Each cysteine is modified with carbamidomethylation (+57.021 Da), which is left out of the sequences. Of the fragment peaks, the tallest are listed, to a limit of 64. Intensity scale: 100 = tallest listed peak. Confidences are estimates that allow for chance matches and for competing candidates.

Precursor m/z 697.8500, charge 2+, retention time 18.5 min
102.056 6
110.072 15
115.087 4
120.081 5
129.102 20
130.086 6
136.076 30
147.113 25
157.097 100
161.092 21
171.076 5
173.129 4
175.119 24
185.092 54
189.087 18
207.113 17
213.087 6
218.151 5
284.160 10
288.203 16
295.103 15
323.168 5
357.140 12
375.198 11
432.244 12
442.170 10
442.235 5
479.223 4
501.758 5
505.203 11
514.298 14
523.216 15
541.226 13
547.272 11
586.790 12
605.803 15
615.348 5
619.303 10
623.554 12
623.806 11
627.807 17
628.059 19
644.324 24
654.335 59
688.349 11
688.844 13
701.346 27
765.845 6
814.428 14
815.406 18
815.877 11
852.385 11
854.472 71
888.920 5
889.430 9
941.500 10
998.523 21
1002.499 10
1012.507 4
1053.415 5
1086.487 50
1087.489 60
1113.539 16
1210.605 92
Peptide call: SPPDGSPAATPEIR - 0.99
Modifications: none; Chemical formula: C59H95N17O22; Mass error: +1.2 ppm; Explained intensity: 46%; Backbone bonds with an ion: 9 of 13; From protein: Myc box-dependent-interacting protein 1 (BIN1, O00499); Taxon: Homo sapiens; Observed mass: 1393.685 Da
Interpreted peaks: {"imm E": 102.056, "a2": 157.097, "y1": 175.119, "b2": 185.092, "int PD": 213.087, "y2": 288.203, "int PDGS": 357.140, "y4": 514.298, "b6-H2O": 523.216, "b6": 541.226, "y12 2+": 605.803, "y5": 615.348, "y13 2+": 654.335, "precursor-H2O 2+": 688.844, "y8": 854.472, "y9": 941.500, "y10": 998.523, "y12": 1210.605}

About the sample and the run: Material from Homo sapiens was analysed. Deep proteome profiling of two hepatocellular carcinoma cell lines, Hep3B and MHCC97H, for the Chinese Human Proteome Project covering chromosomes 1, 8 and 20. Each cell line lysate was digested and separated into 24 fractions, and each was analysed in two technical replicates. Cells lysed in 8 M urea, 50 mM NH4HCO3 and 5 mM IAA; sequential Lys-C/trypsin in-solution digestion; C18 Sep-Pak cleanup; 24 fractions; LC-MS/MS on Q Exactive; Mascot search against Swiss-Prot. Recorded for this sample: run type: fraction series; strain: MHCC97H; material: cells; health: hepatocellular carcinoma; method: Q Exactive, data-dependent LC-MS/MS; fraction: fraction 18. MS/MS fragmentation: HCD.